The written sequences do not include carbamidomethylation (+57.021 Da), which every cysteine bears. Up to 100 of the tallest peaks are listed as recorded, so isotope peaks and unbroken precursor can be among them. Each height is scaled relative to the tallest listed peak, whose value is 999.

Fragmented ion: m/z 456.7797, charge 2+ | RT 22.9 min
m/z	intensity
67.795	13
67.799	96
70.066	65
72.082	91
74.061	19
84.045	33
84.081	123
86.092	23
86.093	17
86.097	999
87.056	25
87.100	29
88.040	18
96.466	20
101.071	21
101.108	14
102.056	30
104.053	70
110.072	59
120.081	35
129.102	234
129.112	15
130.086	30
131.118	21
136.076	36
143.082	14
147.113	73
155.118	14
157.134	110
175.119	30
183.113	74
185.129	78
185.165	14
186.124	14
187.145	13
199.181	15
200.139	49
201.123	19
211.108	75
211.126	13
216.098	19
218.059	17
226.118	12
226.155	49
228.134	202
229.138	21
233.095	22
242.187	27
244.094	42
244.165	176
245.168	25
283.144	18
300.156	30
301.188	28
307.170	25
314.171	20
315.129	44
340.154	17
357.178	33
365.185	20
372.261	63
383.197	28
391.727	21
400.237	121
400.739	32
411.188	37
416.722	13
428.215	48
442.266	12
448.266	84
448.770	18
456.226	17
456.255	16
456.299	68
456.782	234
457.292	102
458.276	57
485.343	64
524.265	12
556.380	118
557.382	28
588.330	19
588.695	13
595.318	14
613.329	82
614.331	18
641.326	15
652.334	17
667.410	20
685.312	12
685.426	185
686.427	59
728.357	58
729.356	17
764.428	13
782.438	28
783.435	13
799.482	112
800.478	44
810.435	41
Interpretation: LNEALKPK (99%)
Modified residues: none
Chemical formula: C41H73N11O12
Monoisotopic mass: 911.5440 Da
Matched intensity: 69%
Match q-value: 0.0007
Organism: Pristionchus pacificus
Precursor neutral mass: 911.545 Da
Residues whose order the peaks leave open: none
Fragment matches: 70.066 (immonium P), 84.045 (immonium E-H2O), 84.081 (immonium K-NH3), 86.097 (immonium L/I), 87.056 (immonium N), 87.100 (immonium L/I iso1), 101.108 (immonium K), 102.056 (immonium E), 129.102 (y1-H2O+), 130.086 (y1-NH3+), 147.113 (y1+), 157.134 (int. AL-CO), 185.129 (int. AL), 200.139 (a2+), 211.108 (b2-NH3+), 216.098 (int. NE-CO), 226.155 (y2-H2O+), 228.134 (b2+), 229.138 (b2+ iso1), 242.187 (int. LK), 244.094 (int. NE), 244.165 (y2+), 245.168 (y2+ iso1), 314.171 (int. EAL), 315.129 (int. NEA), 340.154 (b3-NH3+), 357.178 (b3+), 372.261 (y3+), 391.727 (y7-NH3++), 400.237 (y7++), 400.739 (y7++ iso1), 411.188 (b4-NH3+), 428.215 (b4+), 442.266 (int. EALK), 448.266 (parent-NH3++), 448.770 (parent-NH3++ iso1), 456.782 (parent++), 485.343 (y4+), 556.380 (y5+), 557.382 (y5+ iso1), 667.410 (y6-H2O+), 685.426 (y6+), 686.427 (y6+ iso1), 782.438 (y7-NH3+), 783.435 (y7-NH3+ iso1)

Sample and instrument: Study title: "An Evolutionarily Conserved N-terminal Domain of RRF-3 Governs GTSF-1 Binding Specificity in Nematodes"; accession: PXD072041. Species listed for the study: Caenorhabditis briggsae and Pristionchus pacificus. Recorded for this sample: material: whole animals (gravid adults); genotype: wild type; treatment: IgG control (rabbit IgG); time: adult; extract: immunoprecipitation. The proteins underwent trypsin digestion. Fragment spectra were generated by HCD and measured on Q Exactive Plus.